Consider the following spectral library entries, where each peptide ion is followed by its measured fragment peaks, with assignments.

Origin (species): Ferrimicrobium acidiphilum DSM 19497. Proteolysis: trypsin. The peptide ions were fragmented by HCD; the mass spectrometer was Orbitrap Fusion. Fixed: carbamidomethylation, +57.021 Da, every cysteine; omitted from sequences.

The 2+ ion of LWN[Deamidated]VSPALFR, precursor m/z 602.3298
132.0803 2
139.5233 2
141.1018 20
153.9133 2
159.0904 6 Imm-W
173.3881 26
173.4068 9
175.1187 3 y1
175.1958 2
187.0867 5
209.1079 2
231.9189 2
272.1754 17 a2
300.1704 14 b2
302.1131 8 int(WN[Deamidated])
355.0324 2
415.1978 19 b3
506.1283 3
690.3936 39 y6
789.4620 32 y7
904.4885 100 y8
1090.5588 10 y9
Posterior probability: 99%

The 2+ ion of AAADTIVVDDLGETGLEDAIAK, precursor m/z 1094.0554
173.3969 17
218.1502 13 y2
288.1201 9 int(ADT)
329.1465 13 b4
341.1454 8
359.1590 6 int(AADT)
383.1942 7
402.2726 13 y4
412.1838 24 b5-H2O
428.2173 7
430.1945 27 b5
454.2309 12
472.2427 12
497.2735 8
511.2559 7
515.2845 13 a6
517.3010 13 y5
525.2689 41 b6-H2O
543.2800 37 b6
553.3013 6
571.3121 15
624.3389 22 b7-H2O
642.3482 32 b7
646.3430 12 y6
723.4052 8 b8-H2O
741.4147 11 b8
816.4483 21 y8
917.4963 27 y9
971.4713 8 b10
1046.5361 16 y10
1085.5554 8
1103.5623 72 y11
1216.6420 30 y12
1331.6722 28 y13
1428.6926 6 b15
1446.7000 96 y14
1527.7502 8 y15-H2O
1545.7689 100 y15
1644.8336 91 y16
1757.9240 13 y17
Posterior probability: 99%

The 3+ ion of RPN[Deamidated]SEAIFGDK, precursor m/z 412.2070
120.0805 26 Imm-F
129.1017 15 y1-H2O
147.1131 17 y1
173.3902 71
181.3939 15
291.6755 17
319.1631 37 y3
369.1928 17 b3
409.7417 66
466.2302 97 y4
494.7899 20
551.8166 46
552.3267 20
585.2662 90 b5
656.3030 100 b6
759.0414 17
769.3856 22 b7
1154.9324 25
Posterior probability: 95%